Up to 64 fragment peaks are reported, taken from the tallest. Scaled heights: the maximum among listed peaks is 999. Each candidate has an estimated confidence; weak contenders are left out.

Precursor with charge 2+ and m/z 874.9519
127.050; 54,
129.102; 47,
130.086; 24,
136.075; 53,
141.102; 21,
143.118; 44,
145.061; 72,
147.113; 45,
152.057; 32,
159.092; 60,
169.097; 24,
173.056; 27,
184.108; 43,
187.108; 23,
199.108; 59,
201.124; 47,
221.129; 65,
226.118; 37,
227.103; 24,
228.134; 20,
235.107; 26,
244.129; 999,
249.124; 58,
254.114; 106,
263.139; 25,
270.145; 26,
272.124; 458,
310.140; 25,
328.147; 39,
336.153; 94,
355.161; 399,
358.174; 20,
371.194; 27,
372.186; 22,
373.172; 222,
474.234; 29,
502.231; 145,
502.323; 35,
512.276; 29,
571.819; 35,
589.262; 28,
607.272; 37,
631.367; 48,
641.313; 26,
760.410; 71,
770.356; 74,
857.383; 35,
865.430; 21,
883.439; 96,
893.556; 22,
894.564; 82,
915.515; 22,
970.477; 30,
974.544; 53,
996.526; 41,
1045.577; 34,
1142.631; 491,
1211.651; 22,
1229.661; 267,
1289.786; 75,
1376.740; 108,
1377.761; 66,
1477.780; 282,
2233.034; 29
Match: [Carbamidomethyl]-DVTFSPATIEEELIK
Posterior probability: 0.65
Competing matches: D[Carbamidomethyl]VTFSPATIEEELIK (prob. 0.25)
Same sequence; the site is what is uncertain.
Protein match: Mesencephalic astrocyte-derived neurotrophic factor (Manf, Q9CXI5)
Neutral mass: 1747.889 Da
Fragment annotation (first sequence): y1-H2O (129.102), y1-NH3 (130.086), int. PA-CO (141.102), a1 (145.061), y1 (147.113), int. PA (169.097), b1 (173.056), int. VT (201.124), int. TF-CO (221.129), int. FS (235.107), a2 (244.129), int. TF (249.124), b2-H2O (254.114), int. PAT (270.145), b2 (272.124), int. TFS (336.153), b3-H2O (355.161), b3 (373.172), b4-H2O (502.231), y4 (502.323), int. PATIE (512.276), y10++ (571.819), b5-H2O (589.262), b5 (607.272), y5 (631.367), int. PATIEE (641.313), y6 (760.410), y8 (974.544), y9 (1045.577), y10 (1142.631), y11-H2O (1211.651), y11 (1229.661), y12 (1376.740), y13 (1477.780)

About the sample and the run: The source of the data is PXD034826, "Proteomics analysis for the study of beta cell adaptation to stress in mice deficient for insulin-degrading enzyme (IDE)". Sample organism: Mus musculus. The sample: strain: NOD; material: pancreatic islets. Digestion protease: trypsin. Which instrument? timsTOF. Peaks come from MaxQuant's processed lists, in which most multiply charged fragments are given as 1+.